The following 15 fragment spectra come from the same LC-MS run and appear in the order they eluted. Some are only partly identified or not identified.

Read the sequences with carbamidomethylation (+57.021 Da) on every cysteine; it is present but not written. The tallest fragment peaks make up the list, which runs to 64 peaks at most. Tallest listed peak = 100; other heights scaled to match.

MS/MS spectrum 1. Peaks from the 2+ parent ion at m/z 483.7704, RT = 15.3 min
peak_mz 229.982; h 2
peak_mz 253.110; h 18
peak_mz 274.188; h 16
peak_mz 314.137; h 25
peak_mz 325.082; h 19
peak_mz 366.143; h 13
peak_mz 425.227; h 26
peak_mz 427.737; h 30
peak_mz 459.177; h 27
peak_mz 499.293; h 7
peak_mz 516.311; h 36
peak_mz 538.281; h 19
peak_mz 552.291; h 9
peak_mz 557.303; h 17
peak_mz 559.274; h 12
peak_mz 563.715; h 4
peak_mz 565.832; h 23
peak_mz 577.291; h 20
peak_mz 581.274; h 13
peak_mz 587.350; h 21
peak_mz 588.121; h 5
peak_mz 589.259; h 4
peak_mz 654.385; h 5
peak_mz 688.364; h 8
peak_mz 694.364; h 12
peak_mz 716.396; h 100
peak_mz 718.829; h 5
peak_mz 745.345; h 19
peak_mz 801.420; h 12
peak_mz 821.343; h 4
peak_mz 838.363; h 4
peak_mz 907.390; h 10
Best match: IHEALEVR
Assignment confidence: 0.75
Labelled peaks:
y6	716.396
y4	516.311
y5	587.350
y2	274.188
y4-NH3	499.293

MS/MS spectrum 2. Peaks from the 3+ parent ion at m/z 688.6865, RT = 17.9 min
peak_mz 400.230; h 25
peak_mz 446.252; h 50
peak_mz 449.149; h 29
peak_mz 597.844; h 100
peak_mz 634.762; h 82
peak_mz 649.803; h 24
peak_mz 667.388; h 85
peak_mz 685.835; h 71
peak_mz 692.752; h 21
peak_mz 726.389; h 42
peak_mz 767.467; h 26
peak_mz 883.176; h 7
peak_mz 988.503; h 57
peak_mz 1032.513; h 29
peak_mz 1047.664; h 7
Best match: LVRGDQGQEGEEVVAPPAGR
Assignment confidence: 0.60
Labelled peaks:
y7	667.388
b7	726.389
y4	400.230
b12²⁺	649.803

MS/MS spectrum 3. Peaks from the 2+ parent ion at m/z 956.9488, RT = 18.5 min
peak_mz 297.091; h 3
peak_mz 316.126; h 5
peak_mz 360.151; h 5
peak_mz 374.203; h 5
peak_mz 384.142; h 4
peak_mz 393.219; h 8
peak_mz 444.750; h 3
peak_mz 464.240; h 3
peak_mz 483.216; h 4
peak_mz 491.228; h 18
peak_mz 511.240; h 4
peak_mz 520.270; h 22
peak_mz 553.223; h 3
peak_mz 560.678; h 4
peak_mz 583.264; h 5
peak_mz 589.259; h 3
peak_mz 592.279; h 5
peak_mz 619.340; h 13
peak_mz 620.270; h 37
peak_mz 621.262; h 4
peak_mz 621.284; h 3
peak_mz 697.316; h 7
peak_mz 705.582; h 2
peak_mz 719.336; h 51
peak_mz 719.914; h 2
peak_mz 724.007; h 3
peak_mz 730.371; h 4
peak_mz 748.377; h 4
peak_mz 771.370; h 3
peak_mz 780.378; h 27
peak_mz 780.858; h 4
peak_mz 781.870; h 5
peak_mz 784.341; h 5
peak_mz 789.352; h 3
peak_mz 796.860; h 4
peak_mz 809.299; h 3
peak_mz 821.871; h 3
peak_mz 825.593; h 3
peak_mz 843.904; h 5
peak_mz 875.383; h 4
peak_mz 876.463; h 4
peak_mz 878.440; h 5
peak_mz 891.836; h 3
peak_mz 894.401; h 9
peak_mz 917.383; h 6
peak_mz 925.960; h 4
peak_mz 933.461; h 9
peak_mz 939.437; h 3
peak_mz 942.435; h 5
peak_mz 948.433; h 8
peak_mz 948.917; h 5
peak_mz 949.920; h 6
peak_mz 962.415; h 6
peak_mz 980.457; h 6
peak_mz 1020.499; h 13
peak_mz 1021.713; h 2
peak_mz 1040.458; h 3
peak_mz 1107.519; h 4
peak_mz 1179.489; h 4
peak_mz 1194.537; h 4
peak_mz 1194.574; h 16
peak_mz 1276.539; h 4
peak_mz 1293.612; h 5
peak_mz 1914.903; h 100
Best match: unassigned

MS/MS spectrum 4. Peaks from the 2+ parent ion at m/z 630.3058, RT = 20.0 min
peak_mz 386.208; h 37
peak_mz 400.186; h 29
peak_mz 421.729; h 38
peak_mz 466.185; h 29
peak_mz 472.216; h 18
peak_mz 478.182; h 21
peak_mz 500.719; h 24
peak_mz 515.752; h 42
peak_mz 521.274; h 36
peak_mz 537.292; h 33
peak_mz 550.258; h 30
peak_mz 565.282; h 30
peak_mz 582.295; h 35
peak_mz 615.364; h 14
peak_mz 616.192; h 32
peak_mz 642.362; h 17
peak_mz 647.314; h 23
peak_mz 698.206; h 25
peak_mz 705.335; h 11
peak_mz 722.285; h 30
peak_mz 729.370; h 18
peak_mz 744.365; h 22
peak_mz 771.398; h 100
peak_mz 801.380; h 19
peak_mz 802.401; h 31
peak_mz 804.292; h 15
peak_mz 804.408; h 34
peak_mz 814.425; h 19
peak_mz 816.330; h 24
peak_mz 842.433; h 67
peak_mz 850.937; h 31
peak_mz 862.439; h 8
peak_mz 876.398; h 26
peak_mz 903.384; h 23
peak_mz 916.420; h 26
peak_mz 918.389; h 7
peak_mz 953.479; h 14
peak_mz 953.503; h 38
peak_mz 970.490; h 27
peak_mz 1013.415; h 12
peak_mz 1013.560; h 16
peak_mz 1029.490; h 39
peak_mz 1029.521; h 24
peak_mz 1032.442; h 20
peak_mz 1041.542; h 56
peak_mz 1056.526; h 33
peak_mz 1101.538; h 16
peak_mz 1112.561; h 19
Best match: MVLDGPPGGSSSR
Assignment confidence: 0.90
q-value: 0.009; Source protein: FAD dependent oxidoreductase domain-containing protein (CHLRE_12g493500v5, A0A2K3D1V7); Order taken from the database: M1-V2, G8-R13
Labelled peaks:
y11	1029.490
y6	550.258
y10	916.420
y7	647.314
y8	744.365
y9	801.380

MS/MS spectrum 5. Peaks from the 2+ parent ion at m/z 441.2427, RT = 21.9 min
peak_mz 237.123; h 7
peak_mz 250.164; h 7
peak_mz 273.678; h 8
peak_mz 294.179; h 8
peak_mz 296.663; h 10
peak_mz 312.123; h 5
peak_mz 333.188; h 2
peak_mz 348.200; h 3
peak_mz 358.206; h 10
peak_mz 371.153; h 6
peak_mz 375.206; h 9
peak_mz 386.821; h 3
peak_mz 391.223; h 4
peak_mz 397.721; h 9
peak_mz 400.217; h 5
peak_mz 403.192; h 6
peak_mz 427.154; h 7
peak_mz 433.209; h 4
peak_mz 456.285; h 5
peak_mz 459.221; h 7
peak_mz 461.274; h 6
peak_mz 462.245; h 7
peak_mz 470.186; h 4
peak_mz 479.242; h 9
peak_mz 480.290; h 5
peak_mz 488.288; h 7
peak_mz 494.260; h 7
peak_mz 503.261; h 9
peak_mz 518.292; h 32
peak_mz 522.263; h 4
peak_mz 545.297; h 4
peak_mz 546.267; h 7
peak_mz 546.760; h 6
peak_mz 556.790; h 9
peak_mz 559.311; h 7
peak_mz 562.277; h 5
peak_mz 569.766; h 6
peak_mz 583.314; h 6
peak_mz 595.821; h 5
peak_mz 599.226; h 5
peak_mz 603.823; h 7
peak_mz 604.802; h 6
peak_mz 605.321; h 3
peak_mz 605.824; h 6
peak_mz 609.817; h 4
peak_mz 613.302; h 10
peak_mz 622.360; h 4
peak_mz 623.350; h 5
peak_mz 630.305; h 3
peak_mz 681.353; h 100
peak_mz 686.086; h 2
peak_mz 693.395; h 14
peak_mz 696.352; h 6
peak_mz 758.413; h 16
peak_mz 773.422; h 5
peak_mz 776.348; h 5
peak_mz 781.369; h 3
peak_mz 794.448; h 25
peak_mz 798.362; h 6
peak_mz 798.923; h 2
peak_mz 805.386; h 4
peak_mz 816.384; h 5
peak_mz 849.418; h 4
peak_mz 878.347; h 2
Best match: SLYGLGGSK
Assignment confidence: 0.50
Labelled peaks:
y7	681.353
y6	518.292
y8	794.448
y8²⁺	397.721
b4-H2O	403.192
y5	461.274

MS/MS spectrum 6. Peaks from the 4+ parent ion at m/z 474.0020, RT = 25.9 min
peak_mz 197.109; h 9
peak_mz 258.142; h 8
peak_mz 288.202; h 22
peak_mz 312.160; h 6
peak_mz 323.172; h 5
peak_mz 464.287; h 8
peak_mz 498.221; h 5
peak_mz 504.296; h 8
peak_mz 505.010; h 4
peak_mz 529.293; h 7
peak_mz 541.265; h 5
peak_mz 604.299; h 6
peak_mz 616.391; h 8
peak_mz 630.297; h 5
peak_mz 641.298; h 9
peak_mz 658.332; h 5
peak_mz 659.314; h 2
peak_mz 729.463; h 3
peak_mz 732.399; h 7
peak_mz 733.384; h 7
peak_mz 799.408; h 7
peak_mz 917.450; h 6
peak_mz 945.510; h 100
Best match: no peptide assigned

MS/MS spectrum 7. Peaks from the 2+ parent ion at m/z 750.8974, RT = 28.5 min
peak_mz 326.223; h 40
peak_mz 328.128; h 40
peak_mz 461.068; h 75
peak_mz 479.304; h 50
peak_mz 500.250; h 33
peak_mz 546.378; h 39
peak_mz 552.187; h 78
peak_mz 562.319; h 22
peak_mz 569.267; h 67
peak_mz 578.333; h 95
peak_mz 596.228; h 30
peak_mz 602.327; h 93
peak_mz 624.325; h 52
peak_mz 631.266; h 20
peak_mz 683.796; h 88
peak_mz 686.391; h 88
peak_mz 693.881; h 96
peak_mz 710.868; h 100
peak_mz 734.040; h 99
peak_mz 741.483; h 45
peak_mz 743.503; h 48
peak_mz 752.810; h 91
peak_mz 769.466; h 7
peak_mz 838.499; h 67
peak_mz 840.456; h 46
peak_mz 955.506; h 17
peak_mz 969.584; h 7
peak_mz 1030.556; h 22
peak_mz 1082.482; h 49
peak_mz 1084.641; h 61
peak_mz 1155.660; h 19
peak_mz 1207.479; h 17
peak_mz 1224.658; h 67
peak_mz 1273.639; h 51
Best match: NSGSADVEPVVTVVK
Assignment confidence: 0.80
Labelled peaks:
y14²⁺	693.881
y11²⁺	578.333
y7	741.483
b4-H2O	328.128
b7	631.266
y11	1155.660
y9	969.584

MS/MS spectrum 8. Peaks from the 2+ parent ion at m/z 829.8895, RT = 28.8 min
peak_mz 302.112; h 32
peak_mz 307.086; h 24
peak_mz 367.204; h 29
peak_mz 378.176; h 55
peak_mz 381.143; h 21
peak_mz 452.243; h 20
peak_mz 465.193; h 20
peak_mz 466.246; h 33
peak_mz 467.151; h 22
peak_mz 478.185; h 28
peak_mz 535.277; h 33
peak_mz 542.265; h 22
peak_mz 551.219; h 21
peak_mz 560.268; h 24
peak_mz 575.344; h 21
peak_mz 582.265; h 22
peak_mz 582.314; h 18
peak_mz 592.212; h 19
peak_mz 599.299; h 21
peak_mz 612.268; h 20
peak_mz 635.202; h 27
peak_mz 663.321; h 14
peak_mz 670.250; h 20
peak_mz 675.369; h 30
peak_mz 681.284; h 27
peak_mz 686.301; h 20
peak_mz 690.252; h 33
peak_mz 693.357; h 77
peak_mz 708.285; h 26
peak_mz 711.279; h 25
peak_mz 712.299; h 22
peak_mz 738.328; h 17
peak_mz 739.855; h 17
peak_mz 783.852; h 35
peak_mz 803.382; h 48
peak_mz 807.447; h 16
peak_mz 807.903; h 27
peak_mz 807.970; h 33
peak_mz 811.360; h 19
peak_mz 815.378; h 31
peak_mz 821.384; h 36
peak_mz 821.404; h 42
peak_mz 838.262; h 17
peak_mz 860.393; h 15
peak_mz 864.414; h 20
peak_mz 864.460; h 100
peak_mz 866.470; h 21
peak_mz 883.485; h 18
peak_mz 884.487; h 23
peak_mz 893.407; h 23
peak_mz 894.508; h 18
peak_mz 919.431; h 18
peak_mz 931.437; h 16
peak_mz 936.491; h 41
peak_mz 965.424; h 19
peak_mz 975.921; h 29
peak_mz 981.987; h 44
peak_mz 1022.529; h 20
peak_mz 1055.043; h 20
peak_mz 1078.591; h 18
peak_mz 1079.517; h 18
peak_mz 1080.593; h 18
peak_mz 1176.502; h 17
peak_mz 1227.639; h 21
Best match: unassigned

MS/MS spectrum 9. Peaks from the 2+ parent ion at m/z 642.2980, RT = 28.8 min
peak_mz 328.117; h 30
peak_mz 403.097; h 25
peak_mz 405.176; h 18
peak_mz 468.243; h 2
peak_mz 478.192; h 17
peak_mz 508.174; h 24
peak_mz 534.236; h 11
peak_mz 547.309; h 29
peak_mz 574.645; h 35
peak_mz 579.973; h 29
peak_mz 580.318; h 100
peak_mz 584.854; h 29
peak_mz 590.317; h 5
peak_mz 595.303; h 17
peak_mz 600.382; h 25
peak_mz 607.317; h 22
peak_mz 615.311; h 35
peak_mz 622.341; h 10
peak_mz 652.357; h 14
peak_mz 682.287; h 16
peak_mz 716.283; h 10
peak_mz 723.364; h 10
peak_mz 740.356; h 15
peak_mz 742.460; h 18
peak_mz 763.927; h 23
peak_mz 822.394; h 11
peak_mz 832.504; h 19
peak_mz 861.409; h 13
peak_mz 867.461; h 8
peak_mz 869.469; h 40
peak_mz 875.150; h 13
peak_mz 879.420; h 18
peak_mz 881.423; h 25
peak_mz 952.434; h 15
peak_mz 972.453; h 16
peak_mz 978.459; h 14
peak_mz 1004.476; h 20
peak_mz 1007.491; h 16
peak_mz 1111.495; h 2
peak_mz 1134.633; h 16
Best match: FEQTYFSAYK
Assignment confidence: 0.80
Labelled peaks:
y5	615.311
y7	879.420
b3	405.176
y7-H2O	861.409
y4	468.243

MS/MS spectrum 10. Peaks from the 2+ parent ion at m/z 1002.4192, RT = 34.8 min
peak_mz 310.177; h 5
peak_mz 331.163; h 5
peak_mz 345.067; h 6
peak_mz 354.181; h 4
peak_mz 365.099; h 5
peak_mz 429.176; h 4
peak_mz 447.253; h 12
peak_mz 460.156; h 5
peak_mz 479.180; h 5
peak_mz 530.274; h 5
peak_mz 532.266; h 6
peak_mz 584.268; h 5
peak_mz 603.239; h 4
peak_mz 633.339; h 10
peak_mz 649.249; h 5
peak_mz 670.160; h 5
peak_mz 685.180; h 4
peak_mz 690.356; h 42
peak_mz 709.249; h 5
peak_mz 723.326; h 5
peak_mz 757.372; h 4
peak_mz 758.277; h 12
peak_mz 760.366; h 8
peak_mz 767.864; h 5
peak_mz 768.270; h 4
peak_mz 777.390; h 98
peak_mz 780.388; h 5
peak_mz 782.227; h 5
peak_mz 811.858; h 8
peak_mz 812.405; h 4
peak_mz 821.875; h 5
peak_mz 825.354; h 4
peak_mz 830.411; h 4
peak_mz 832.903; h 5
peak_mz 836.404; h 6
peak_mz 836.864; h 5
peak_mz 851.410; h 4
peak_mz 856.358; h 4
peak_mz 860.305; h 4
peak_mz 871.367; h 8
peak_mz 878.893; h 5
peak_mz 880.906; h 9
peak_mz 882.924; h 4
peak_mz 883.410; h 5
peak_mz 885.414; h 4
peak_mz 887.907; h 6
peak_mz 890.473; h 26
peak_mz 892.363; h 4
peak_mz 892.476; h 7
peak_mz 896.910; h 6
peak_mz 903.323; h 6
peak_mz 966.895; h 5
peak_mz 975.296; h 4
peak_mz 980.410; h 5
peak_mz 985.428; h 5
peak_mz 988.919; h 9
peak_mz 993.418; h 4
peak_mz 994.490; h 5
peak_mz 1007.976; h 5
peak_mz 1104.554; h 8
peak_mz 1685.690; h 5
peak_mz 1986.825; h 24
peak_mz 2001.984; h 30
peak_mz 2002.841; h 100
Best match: no peptide assigned

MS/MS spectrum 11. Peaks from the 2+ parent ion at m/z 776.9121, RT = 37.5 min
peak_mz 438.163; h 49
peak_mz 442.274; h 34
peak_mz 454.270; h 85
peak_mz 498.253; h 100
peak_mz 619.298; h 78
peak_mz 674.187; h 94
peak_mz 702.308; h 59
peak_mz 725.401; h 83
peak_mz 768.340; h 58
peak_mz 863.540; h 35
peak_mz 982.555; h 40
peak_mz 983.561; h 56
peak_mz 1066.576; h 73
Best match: unknown

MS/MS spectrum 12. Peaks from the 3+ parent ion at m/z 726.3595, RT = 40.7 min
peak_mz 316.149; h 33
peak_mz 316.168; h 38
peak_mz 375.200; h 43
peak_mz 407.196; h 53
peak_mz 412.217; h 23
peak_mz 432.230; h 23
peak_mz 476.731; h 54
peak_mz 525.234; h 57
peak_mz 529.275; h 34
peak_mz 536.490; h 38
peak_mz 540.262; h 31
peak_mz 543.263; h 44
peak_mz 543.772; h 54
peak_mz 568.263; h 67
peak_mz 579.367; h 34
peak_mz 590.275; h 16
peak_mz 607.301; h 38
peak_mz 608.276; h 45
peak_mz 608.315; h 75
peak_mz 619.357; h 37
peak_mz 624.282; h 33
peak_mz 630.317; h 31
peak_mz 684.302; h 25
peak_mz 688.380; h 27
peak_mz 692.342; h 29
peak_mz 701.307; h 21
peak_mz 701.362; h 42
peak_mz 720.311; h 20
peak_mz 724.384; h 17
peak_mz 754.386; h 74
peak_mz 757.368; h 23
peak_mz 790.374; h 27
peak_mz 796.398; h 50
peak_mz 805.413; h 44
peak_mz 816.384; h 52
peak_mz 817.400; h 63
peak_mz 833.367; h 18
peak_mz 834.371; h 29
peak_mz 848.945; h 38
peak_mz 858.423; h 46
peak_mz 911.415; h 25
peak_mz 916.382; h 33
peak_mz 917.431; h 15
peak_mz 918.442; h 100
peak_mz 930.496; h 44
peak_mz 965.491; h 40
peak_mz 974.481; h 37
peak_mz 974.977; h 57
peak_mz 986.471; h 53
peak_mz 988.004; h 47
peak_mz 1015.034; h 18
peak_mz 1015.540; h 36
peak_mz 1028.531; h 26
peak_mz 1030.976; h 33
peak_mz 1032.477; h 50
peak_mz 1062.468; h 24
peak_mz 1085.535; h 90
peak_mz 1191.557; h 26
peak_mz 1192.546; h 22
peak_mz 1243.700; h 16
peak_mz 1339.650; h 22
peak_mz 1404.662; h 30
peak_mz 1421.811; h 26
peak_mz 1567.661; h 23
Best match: none found

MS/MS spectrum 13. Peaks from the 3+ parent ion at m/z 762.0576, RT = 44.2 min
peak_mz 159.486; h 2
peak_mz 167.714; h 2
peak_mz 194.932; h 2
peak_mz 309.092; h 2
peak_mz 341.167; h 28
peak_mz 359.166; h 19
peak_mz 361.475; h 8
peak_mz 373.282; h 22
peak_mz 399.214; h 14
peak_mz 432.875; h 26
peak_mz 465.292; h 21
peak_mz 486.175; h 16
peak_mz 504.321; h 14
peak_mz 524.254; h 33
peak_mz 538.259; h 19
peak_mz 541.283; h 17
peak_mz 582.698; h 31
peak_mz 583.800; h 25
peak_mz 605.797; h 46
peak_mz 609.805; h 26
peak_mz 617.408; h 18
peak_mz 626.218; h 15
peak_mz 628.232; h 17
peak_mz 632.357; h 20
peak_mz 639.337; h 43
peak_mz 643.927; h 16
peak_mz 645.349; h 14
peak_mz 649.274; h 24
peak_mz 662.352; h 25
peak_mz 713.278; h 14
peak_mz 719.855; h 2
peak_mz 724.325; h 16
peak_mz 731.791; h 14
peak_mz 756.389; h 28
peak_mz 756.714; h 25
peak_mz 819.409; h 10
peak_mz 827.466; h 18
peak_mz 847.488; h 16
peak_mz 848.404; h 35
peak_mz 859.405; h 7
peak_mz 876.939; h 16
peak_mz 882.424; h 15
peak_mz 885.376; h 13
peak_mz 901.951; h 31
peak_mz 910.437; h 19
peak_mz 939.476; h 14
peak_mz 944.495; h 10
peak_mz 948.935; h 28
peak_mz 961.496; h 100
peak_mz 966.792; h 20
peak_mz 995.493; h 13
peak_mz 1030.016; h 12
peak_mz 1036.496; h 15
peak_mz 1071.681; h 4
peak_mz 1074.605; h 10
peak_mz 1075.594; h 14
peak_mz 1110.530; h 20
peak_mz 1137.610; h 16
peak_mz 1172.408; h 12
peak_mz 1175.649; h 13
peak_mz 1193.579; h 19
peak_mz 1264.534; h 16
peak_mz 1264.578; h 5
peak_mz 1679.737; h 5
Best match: no reliable match

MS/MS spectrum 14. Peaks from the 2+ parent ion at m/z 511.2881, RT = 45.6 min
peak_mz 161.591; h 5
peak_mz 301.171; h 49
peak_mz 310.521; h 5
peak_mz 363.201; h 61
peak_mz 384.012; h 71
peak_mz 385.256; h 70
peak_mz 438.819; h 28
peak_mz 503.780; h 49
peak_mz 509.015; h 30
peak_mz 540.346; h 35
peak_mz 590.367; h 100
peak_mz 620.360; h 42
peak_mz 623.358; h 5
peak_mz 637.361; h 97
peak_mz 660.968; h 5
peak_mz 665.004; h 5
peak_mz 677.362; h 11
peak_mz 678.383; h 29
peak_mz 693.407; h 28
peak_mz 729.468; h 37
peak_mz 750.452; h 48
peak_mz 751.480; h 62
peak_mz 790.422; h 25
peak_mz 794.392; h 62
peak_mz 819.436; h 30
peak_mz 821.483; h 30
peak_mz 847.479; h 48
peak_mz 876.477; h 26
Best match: unassigned

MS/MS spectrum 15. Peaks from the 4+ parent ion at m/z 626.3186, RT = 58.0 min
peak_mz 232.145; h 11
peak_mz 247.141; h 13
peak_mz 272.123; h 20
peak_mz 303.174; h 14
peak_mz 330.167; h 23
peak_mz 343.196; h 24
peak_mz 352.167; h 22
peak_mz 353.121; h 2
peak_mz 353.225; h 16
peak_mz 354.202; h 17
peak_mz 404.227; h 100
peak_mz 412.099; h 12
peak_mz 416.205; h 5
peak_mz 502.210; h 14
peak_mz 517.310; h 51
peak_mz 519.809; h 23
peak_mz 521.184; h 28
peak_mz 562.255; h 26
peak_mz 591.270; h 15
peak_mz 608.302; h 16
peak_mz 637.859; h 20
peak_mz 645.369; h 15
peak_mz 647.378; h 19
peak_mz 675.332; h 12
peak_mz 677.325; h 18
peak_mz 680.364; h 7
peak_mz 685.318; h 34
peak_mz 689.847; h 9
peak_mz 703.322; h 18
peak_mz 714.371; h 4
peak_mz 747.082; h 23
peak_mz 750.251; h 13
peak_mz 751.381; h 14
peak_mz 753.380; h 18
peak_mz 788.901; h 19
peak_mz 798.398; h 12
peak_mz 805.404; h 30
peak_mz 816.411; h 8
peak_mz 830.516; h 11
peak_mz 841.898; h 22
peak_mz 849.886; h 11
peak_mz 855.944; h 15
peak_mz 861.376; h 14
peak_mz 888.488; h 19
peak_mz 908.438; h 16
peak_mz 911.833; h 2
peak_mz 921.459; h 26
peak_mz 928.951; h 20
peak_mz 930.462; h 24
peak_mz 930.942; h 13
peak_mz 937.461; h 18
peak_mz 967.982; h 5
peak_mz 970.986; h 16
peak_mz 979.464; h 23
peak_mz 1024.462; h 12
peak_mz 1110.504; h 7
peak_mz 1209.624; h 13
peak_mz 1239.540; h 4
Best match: no peptide assigned
Seems to contain ions of: SKAEAESLYQSKYEELQITAGR, charge 4, m/z 626.07; its peaks: y4 404.227, y5 517.310, y6 645.369, b7 703.322, b8 816.411

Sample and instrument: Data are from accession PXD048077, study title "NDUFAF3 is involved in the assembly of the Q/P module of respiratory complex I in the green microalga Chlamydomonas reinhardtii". The sample is from Chlamydomonas reinhardtii. Conditions of this sample: material: purified mitochondria; extract: immunoprecipitation eluate. The sample was digested using trypsin. Note that the instrument was Q Exactive.